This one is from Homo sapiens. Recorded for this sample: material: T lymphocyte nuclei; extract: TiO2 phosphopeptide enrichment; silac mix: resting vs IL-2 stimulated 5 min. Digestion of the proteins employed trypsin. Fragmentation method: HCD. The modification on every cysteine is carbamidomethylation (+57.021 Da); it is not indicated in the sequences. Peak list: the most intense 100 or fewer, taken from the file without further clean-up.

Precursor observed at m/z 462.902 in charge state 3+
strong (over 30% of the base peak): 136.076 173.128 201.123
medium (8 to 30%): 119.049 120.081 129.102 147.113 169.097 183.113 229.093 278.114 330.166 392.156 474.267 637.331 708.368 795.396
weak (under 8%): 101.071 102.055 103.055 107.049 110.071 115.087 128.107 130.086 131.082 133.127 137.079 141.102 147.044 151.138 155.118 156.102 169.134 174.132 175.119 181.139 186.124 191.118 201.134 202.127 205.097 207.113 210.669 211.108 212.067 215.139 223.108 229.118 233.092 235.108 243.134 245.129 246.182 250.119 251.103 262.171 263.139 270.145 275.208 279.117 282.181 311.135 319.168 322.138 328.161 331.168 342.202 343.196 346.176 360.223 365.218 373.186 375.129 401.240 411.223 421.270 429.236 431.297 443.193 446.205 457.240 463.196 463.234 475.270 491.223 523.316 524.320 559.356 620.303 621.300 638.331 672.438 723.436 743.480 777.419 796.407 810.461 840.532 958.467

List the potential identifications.
SIEVYSAYNNVK
Confidence: 99%

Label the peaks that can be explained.
136.076 = imm(Y) | 173.128 = a2 | 201.123 = b2 | 330.166 = b3 | 637.331 = y5 | 474.267 = y4 | 129.102 = y1-18 | 229.093 = internal-NN | 278.114 = internal-YN | 183.113 = b2-18 | 147.113 = y1 | 708.368 = y6 | 392.156 = internal-YNN | 795.396 = y7 | 137.079 = imm(Y) M+1 | 360.223 = y3 | 130.086 = y1-17 | 457.240 = y4-17 | 229.118 = internal-EV | 243.134 = internal-IE | 246.182 = y2 | 233.092 = internal-YS-18 | 207.113 = internal-AY-28 | 429.236 = b4 | 638.331 = y5 M+1 | 328.161 = internal-NNV | 343.196 = y3-17 | 174.132 = a2 M+1 | 102.055 = imm(E) | 475.270 = y4 M+1 | 463.196 = internal-AYNN | 263.139 = internal-VY | 958.467 = y8 | 331.168 = b3 M+1 | 491.223 = internal-YNNV | 251.103 = internal-YS | 235.108 = internal-AY | 202.127 = b2 M+1 | 279.117 = internal-YN M+1 | 211.108 = internal-EV-18 | 411.223 = b4-18 | 322.138 = internal-YSA | 342.202 = internal-IEV | 250.119 = internal-YN-28 | 215.139 = internal-IE-28 | 401.240 = a4 | 346.176 = y6-17^2 | 620.303 = y5-17 | 319.168 = y5^2 | 223.108 = internal-YS-28 | 796.407 = y7 M+1

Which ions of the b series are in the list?
b2, b3 and b4.